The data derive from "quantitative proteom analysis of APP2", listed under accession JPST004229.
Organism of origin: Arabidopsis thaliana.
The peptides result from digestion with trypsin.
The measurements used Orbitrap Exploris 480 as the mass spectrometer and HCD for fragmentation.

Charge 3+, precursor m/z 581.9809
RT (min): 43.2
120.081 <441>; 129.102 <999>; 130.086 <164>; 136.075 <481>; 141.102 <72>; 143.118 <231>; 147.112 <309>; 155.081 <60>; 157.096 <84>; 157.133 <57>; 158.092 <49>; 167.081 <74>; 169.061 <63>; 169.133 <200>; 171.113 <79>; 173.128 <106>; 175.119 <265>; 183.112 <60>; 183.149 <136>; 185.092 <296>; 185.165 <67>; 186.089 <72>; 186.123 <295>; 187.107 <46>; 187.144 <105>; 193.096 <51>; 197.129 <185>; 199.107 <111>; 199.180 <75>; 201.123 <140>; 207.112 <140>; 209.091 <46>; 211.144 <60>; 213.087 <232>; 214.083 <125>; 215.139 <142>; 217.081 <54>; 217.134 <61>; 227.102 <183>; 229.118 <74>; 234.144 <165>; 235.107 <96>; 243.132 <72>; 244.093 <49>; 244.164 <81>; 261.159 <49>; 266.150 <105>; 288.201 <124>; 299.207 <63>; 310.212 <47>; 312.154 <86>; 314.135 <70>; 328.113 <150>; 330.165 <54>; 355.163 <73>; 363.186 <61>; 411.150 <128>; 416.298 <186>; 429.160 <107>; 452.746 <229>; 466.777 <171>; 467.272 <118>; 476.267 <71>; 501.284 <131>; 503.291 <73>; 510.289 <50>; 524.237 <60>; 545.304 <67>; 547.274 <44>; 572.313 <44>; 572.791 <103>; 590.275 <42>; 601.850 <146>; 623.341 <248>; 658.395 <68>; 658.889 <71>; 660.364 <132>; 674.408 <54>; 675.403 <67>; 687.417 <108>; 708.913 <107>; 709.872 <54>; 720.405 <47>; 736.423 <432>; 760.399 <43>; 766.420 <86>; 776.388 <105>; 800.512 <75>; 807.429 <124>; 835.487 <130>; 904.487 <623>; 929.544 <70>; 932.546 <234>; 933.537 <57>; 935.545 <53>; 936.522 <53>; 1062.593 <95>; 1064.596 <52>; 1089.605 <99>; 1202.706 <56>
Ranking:
* DPDTILGKPFEDIRK (confidence 99%)
PTMs: none
Molecular formula: C78H126N20O25
Error: +0.3 ppm
Intensity explained: 39%
Bonds covered: 10 of 14
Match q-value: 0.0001
Fragment ions:
  120.081 imm F
  129.102 y1-H2O+
  130.086 y1-NH3+
  147.112 y1+
  185.092 a2+
  213.087 b2+
  299.207 int LGK
  312.154 int DTI-H2O
  314.135 int PDT
  328.113 b3+
  330.165 int DTI
  411.150 b4-H2O+
  416.298 y3+
  429.160 b4+
  452.746 y7++
  524.237 b5-H2O+
  545.304 y9++
  601.850 y10++
  658.395 y11++
  660.364 y5+
  708.913 y12++
  766.420 y13++
  807.429 y6+
  904.487 y7+
  1089.605 y9+